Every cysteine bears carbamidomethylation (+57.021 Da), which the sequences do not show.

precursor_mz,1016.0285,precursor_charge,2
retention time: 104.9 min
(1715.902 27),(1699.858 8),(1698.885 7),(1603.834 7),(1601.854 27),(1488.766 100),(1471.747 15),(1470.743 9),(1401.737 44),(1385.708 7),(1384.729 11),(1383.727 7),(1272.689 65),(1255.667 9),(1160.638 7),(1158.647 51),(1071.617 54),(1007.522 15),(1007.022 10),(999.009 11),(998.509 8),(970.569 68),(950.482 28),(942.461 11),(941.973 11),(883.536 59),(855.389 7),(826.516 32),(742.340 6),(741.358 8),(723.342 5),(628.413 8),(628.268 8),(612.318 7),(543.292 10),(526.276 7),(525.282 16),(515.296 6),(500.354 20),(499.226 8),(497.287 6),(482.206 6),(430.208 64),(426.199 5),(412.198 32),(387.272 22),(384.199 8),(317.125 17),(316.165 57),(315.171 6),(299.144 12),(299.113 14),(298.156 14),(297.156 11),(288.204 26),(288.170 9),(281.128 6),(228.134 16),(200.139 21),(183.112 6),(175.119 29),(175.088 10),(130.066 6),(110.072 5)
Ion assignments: y1 +R (175.119) | y2 +L (288.204) | y3 +V (387.272) | y4 +L (500.354) | y5 +Q (628.413) | y7 +PT (826.516) | y8 +G (883.536) | y9 +S (970.569) | y10 +T (1071.617) | y11 +S (1158.647) | y12 +N (1272.689) | y13 +E (1401.737) | y14 +S (1488.766) | y15 +L (1601.854) | y16 +N (1715.902) | b2 +IW(ox) (316.165) | b3 +N (430.208) | b4 +L (543.292) | y12-NH3 (1255.667) | y13-H2O (1383.727) | y14-H2O (1470.743) | y14-NH3 (1471.747) | y17-H2O++ (950.482) | b2-H2O (298.156) | b3-H2O (412.198) | b4-H2O (525.282) | b5-H2O (612.318) | b6-H2O (741.358) | b6-NH3 (742.340) | a2 (288.170) | a4 (515.296) | parent-H2O++ (1007.022) | parent-NH3++ (1007.522) | int NL-CO (200.139) | int NL (228.134) | int W(ox)N (317.125) | y13-H2O 13C (1384.729)
ID: IW(ox)NLSENSTSGPTQLVLR (confidence 75%)
Measured neutral mass: 2030.042 Da

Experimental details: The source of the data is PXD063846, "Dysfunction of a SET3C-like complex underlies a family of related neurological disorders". Taxon: Mus musculus. The study asks how neurodevelopmental disorder genes TBLR1, ANKRD11 and SETD5 assemble with the NCoR corepressor into a SET3C-like complex, and whether pathogenic missense mutations disrupt it. Tagged wild-type or mutant baits (TBLR1-mCherry in TBLR1-null Flp-In T-REx 293 cells, EGFP-ANKRD11, EGFP-SETD5) were immunoprecipitated in triplicate transfections and co-purifying proteins were identified by mass spectrometry. Conditions of this sample: strain: Flp-In T-REx 293; material: cells; genotype: TBLR1 knockout; treatment: bait: wild-type TBLR1-mCherry. The proteins underwent trypsin digestion. Fragment ions were generated by HCD.